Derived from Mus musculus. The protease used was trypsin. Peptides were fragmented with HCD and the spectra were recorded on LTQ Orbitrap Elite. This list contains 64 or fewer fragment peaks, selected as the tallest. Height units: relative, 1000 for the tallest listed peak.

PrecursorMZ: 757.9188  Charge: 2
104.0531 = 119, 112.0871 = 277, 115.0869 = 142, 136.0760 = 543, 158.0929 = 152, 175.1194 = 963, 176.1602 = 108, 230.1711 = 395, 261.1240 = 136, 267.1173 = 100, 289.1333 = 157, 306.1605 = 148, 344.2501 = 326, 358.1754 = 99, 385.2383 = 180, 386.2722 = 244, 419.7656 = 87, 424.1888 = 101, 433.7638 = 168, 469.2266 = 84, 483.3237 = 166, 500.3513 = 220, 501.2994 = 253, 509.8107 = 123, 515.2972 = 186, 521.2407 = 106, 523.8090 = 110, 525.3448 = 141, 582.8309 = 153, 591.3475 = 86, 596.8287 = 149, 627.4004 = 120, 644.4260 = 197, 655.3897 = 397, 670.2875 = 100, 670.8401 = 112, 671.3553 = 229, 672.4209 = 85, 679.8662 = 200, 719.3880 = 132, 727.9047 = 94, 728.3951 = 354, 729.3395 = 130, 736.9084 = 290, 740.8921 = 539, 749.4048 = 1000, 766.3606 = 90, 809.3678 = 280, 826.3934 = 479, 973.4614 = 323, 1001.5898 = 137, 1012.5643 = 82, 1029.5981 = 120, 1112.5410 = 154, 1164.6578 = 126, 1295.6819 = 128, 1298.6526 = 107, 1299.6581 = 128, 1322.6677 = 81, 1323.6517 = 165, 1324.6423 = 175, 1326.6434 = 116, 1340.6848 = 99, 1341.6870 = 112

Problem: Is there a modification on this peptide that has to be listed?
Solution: Yes - a TMT 6/10/11-plex tag on the N-terminus.

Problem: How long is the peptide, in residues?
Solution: Residue count: 9.

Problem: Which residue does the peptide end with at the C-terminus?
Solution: Arginine (R).

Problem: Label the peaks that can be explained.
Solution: 175.1194: y(1) +R, 306.1605: y(2) +M, 469.2266: y(3) +Y, 729.3395: y(5) +PY, 826.3934: y(6) +P, 973.4614: y(7) +F, 386.2722: b(1) +(tmt)-R, 523.8090: b(6)^2, 158.0929: y(1)-17, 289.1333: y(2)-17, 809.3678: y(6)-17, 1112.5410: y(8)-17, 525.3448: b(2)-17, 672.4209: b(3)-17, 385.2383: b(4)-17^2, 433.7638: b(5)-17^2, 515.2972: b(6)-17^2, 596.8287: b(7)-17^2, 749.4048: prec-17^2, 261.1240: internal-PY, 358.1754: internal-PPY, 424.1888: internal-PYY, 521.2407: internal-PPYY, 104.0531: immonium M, 112.0871: immonium R-17, 136.0760: immonium Y, 230.1711: tag ion

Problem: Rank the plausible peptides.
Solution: (tmt)-RRFPPYYMR, 99%

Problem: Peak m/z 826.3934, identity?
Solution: Peak m/z 826.3934 -> y(6): the last 6 residues (PPYYMR), charge 1+.